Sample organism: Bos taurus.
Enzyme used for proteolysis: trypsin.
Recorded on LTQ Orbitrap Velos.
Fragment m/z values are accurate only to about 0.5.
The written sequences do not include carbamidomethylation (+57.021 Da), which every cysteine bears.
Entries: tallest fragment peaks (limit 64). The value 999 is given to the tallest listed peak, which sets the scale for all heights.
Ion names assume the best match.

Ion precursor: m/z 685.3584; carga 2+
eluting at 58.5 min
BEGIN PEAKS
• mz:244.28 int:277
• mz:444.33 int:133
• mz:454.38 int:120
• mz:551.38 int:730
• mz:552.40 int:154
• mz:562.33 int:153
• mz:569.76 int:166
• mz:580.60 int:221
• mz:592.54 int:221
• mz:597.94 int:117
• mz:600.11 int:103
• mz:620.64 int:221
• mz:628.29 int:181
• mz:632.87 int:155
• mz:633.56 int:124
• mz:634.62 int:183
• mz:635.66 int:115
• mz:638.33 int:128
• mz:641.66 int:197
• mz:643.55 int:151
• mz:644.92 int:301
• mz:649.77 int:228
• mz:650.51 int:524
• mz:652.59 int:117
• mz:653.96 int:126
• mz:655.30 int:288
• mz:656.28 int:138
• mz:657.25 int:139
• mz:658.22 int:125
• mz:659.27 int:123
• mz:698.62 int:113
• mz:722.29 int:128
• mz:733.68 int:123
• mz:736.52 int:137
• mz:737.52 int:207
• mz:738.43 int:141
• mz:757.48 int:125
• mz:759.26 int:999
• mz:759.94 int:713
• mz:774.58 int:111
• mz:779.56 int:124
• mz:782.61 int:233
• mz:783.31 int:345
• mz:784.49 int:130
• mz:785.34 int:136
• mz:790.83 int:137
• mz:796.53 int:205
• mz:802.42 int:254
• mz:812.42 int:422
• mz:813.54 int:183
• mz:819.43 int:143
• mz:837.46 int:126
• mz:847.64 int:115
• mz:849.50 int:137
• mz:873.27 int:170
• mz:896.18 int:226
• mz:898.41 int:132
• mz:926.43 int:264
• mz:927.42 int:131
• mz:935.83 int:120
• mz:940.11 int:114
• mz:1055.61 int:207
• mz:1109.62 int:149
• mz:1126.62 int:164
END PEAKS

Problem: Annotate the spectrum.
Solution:
mz,ion
244.28,y(2) +PK
454.38,y(4) +PL
551.38,y(5) +P
698.62,y(6) +F
812.42,y(7) +N
926.43,y(8) +N
1055.61,y(9) +E
592.54,y(10)(2+) +K
444.33,b(4)
819.43,b(7) +NNF
1126.62,b(10) +PPL
655.30,b(6)-NH3
802.42,b(7)-NH3
898.41,b(8)-H2O
1109.62,b(10)-NH3
552.40,y(5) 13C
656.28,b(6)-NH3 13C
813.54,y(7) 13C
927.42,y(8) 13C

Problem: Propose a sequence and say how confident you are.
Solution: [+42.0106]-SGKENNFPPLPK
Estimated confidence: firm, 99%

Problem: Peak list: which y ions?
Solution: y2, y4, y5, y6, y7, y8, y9 and y10.

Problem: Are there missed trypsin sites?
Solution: Missed cleavage count: 1; located after K3.

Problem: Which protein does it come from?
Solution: Secretory carrier-associated membrane protein 4 (SCAMP4, Q58DF6), residues 2 to 13.